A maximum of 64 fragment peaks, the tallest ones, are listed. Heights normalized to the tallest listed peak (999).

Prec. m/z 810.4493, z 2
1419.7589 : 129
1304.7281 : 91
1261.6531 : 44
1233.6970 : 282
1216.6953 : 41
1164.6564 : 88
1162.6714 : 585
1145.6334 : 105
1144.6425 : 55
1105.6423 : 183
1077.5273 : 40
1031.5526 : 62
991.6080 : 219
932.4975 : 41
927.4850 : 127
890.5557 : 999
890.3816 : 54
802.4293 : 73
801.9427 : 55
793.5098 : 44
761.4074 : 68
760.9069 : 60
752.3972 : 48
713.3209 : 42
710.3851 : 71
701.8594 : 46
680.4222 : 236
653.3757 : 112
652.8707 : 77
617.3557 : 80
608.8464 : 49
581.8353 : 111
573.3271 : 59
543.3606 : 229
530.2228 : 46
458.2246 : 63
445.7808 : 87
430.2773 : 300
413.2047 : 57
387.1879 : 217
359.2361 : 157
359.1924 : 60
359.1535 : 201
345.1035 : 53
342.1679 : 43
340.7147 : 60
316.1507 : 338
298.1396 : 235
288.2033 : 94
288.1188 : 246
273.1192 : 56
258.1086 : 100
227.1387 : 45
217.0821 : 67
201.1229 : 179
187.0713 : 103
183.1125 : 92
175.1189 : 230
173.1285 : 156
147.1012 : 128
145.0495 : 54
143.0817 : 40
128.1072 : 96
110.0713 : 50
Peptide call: VTDAAGNTPLHLAALR (0.99)
Molecular formula: C70H118N22O22
Monoisotopic mass: 1618.8791 Da
Share of listed intensity explained: 87%
Backbone bonds with an ion: 15 of 15
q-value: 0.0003
Protein's organism: Chlamydomonas reinhardtii
Neutral mass: 1618.884 Da
Residues whose order the peaks leave open: none
Matched peaks:
890.56 y8
1162.67 y11
316.15 b3
430.28 y4
1233.70 y12
288.12 int(TDA)
680.42 y6
298.14 b3-H2O
175.12 y1
543.36 y5
991.61 y9
387.19 b4
359.15 int(TDAA)
1105.64 y10
201.12 b2
359.24 y3
173.13 a2
1419.76 y14
653.38 y13++ 13C
581.84 y11++
1145.63 y11-NH3
187.07 int(DA)
258.11 int(DAA)
288.20 y2
183.11 b2-H2O
1304.73 y13
445.78 y8++
617.36 y12++
652.87 y13++
710.39 y14++
761.41 y15++ 13C
217.08 int(TD)
458.22 b5
760.91 y15++
359.19 a4
573.33 y11-NH3++
273.12 int(GNT)
801.94 precursor-NH3++
1144.64 y11-H2O
110.07 imm H
608.85 y12-NH3++
752.40 y15-NH3++
793.51 y7
1261.65 b13
713.32 b8-NH3
1216.70 y12-NH3
1077.53 b11
143.08 int(AA)

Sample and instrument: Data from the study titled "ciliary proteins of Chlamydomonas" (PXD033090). The sample under study is from Chlamydomonas reinhardtii. Experimental condition: strain: 21gr (CC-1690, mt+); genotype: wild type; material: cilia. Proteins were digested with trypsin. Run on Q Exactive HF, fragmented with HCD.